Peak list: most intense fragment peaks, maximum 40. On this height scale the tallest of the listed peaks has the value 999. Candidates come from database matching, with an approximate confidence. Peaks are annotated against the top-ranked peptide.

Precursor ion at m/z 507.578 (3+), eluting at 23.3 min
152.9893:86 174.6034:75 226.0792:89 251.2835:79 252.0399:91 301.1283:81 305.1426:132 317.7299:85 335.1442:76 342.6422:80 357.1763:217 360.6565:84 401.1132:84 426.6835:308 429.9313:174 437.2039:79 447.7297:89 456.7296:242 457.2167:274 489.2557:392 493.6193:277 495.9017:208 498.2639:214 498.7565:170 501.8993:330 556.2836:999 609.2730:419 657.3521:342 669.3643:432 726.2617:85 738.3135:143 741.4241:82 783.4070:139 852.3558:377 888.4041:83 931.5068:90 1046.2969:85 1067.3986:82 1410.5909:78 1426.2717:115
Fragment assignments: 609.2730 y5, 305.1426 y5++, 738.3135 y6 +E, 852.3558 y7 +N, 426.6835 y7++, 457.2167 b4, 556.2836 b5 +V, 669.3643 b6 +I, 783.4070 b7 +N, 456.7296 b8++ +E, 360.6565 y6-H2O++, 447.7297 b8-H2O++, 501.8993 precursor-NH3+++, 357.1763 internal-INE
Assignment: RDGQVINETSQHH
Est. probability: 90%
Formula: C61H97N23O23
Calculated mass: 1519.7128 Da
Matched intensity: 55%
Cleavages seen: 5 of 12
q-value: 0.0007
From protein: Vimentin (VIM, P08670)
Residues: 450-462
Taxon: Homo sapiens
Measured neutral mass: 1519.712 Da

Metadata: The sample comes from Homo sapiens. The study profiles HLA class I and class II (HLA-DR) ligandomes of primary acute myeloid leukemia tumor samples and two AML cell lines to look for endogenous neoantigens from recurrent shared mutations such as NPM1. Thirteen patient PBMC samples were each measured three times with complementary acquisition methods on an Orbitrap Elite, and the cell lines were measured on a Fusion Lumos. Experimental condition: material: peripheral blood mononuclear cells; clinical group: acute myeloid leukemia; extract: HLA-bound peptides (immunoprecipitation). The experiment did not involve protease digestion of the sample. Fragmentation type: CID.